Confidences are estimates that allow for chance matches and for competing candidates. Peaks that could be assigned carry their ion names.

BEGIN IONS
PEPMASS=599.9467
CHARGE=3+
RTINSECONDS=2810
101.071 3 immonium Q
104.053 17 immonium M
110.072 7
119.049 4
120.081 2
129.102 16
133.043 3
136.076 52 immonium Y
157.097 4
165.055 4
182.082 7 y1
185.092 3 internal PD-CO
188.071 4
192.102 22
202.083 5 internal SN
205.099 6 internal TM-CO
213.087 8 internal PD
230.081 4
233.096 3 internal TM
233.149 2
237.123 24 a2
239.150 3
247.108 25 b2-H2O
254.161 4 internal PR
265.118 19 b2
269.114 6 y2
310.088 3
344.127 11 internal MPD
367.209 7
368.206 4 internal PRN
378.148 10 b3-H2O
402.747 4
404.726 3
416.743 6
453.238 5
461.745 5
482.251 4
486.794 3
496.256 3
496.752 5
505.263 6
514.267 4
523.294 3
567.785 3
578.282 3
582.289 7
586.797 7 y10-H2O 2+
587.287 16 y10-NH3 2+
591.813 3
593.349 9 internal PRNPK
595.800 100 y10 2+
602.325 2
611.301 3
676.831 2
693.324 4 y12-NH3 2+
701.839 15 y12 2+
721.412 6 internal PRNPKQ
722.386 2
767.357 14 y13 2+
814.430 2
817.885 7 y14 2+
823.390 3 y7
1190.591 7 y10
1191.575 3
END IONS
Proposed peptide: YTMPDPRNPKQSNSY
Certainty: 99%
Molecular formula: C77H116N22O26S
Precursor error: +1.7 ppm
Explained intensity: 71%
Bond coverage: 7 of 14
From protein: Aspartate--tRNA ligase, cytoplasmic (DARS1, P14868)
Species: Homo sapiens
Order not shown by the fragments: P4-D5, P6-N8, P9-N13

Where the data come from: Biological source: Homo sapiens. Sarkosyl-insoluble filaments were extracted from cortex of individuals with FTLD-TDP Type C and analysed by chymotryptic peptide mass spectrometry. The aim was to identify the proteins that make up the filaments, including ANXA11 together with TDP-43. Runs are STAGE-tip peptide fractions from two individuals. The sample: material: prefrontal cortex, sarkosyl-insoluble filament extract; clinical group: FTLD-TDP type C; extract: sarkosyl-insoluble, chymotrypsin digest; fraction: 4. Proteolytic enzyme: chymotrypsin. Precursors were fragmented using HCD; instrument: Q Exactive Plus.